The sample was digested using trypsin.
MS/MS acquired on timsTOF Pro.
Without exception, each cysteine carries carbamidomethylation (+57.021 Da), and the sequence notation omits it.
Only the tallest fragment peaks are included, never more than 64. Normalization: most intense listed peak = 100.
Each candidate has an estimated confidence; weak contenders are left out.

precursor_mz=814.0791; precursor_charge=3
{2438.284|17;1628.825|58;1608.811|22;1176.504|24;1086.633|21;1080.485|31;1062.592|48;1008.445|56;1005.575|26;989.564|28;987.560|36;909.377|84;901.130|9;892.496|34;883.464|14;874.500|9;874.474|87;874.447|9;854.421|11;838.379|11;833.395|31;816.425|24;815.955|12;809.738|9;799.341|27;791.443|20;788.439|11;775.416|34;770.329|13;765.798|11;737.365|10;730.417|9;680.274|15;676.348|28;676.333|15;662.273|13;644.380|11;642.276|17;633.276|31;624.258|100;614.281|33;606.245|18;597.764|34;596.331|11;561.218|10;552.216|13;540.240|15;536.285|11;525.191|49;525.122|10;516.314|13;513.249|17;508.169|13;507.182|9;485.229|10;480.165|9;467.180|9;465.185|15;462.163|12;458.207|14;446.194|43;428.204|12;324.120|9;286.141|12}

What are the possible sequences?
M(+15.99)M(+15.99)GLSQTQVADALGITFQQIQK
Match confidence: very strong, 99%

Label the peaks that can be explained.
y7-H2O 874.474
b8 909.377
b9 1008.445
y9 1062.592
y8-H2O 987.560
y7 892.496
y8 1005.575
b11-H2O 1176.504
y6 791.443
b6 680.274
b4 465.185
b6-H2O 662.273
b5 552.216
y4 516.314
internal VAD 286.141
y5 644.380

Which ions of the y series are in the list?
y4, y5, y6, y7, y8 and y9.

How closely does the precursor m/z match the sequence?
That is an error of +0.7 ppm, since the calculated m/z is 814.0785.

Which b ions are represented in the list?
b4, b5, b6, b8 and b9.

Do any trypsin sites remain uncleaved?
None were missed.